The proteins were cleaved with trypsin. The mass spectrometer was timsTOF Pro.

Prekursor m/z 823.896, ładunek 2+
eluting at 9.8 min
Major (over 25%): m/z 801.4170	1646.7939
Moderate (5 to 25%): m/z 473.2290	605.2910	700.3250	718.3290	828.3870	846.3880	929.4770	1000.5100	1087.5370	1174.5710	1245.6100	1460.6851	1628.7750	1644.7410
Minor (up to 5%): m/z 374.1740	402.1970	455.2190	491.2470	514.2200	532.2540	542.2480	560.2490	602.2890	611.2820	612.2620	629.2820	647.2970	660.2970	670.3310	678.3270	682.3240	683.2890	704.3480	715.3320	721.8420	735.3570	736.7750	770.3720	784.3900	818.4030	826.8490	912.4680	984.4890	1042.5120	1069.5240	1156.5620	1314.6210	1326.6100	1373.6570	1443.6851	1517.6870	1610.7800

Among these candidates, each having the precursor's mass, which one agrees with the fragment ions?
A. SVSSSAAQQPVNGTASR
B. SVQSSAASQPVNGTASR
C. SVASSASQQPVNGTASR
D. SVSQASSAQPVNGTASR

D: SVSQASSAQPVNGTASR.

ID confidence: 0.99
Annotated peaks: b4 (402.1970) | b5-H2O (455.2190) | b5 (473.2290) | y5 (491.2470) | b6-H2O (542.2480) | y6 (605.2910) | b7-H2O (629.2820) | b7 (647.2970) | y14-H2O++ (678.3270) | b8-H2O (700.3250) | b8 (718.3290) | y15-H2O++ (721.8420) | y8-NH3 (784.3900) | y8 (801.4170) | b9-H2O (828.3870) | b9 (846.3880) | y9-NH3 (912.4680) | y9 (929.4770) | y10 (1000.5100) | b11 (1042.5120) | y11-H2O (1069.5240) | y11 (1087.5370) | b12 (1156.5620) | y12 (1174.5710) | y13 (1245.6100) | b14 (1314.6210) | y14 (1373.6570) | y15-NH3 (1443.6851) | y15 (1460.6851) | prec (1646.7939)